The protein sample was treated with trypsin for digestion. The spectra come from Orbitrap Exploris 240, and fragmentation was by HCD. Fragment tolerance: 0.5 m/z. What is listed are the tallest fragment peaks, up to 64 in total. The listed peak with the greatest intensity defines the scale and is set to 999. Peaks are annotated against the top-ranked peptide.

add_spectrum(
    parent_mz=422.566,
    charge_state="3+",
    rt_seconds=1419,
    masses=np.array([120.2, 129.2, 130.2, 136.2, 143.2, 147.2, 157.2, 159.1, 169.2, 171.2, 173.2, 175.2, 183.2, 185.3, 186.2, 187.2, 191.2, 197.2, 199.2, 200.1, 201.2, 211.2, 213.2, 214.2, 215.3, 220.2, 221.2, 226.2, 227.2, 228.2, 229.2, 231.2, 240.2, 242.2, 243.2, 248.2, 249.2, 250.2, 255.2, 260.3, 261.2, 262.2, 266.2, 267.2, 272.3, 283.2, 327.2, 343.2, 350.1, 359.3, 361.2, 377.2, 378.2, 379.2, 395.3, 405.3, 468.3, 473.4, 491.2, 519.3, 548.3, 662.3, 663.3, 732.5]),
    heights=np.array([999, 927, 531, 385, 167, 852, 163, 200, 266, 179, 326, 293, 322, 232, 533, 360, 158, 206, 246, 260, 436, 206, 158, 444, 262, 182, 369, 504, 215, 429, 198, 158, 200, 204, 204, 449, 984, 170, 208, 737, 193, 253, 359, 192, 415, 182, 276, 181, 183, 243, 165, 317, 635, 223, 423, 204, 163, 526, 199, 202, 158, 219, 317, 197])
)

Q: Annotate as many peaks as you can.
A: y1 at 147.2; y2 at 260.3; y3 at 359.3; y4 at 473.4; b2 at 266.2; b3 at 395.3; b5++ at 283.2; y1-H2O at 129.2; y2-H2O at 242.2; y2-NH3 at 243.2; b2-H2O at 248.2; b3-H2O at 377.2; b6-H2O at 662.3

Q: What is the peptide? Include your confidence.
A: QHELGDINVLK
Certainty: almost certain, 99%
Competing matches: none